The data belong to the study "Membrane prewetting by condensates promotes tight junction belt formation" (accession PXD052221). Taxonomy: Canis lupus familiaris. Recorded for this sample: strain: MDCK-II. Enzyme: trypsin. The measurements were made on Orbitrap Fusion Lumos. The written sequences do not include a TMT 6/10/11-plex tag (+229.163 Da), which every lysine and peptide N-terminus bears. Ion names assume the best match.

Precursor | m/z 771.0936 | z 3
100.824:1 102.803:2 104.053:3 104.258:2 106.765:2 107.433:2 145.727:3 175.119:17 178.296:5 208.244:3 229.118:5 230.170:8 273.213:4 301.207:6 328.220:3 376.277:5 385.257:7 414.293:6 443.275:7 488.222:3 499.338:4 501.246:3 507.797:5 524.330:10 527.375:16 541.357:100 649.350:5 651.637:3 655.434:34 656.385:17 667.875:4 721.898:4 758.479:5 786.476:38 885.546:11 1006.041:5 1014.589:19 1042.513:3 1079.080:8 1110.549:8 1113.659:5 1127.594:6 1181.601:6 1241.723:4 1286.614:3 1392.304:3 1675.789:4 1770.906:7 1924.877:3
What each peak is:
104.05 → imm(M)
175.12 → y1
229.12 → int VE
230.17 → cleaved tag
273.21 → a1
301.21 → b1
414.29 → b2
488.22 → int QMVE
524.33 → y4-NH3
527.38 → b3
541.36 → y4
649.35 → y12++
655.43 → b4
656.39 → y5
758.48 → a5
786.48 → b5
885.55 → b6
1006.04 → y18++
1014.59 → b7
1110.55 → y10-NH3
1113.66 → b8
1127.59 → y10
1181.60 → y11-NH3
1241.72 → b10
1770.91 → b15
Sequence: ALLQMVEVAGAVEDDPLRR
Assignment confidence: firm, 99%
Mods: only the fixed ones; Formula: C97[13C]4H172N27[15N]O31S; Calculated mass: 2310.2569 Da; Explained intensity: 80%; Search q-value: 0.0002; Precursor neutral mass: 2310.259 Da